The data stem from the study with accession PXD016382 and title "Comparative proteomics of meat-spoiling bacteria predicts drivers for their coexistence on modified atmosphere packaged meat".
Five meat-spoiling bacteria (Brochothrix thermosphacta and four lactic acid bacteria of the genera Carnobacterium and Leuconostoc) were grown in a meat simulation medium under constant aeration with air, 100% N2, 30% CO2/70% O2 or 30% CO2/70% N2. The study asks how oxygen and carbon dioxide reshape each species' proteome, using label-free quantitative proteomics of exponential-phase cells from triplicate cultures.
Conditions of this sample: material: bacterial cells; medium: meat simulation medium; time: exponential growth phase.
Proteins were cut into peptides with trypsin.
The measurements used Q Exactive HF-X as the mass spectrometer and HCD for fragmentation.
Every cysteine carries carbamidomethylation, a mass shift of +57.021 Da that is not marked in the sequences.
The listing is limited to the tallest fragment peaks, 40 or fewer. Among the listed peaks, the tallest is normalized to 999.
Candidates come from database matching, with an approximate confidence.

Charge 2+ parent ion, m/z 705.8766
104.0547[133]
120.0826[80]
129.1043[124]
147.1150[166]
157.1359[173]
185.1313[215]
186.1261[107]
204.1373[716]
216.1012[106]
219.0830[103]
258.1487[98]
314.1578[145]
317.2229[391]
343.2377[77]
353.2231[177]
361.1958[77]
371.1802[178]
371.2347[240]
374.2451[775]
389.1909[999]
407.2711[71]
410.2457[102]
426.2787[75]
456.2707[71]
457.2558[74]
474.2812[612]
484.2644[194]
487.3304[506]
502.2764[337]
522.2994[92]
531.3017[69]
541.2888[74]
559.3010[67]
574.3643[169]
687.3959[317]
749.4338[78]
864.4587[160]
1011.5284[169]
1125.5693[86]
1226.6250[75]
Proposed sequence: LATNFDNIDFLK, 0.99
Molecular formula: C65H99N15O20
Calculated monoisotopic mass: 1409.7191 Da
Matched intensity: 18%
Residues the ladder does not order: L1-A2, N7-I8, F10-L11
Identified fragments: {"120.0826": "imm(F)", "129.1043": "y1-H2O", "147.1150": "y1", "157.1359": "a2", "185.1313": "b2", "407.2711": "y3", "522.2994": "y4", "749.4338": "y6", "864.4587": "y7", "1011.5284": "y8", "1125.5693": "y9", "1226.6250": "y10"}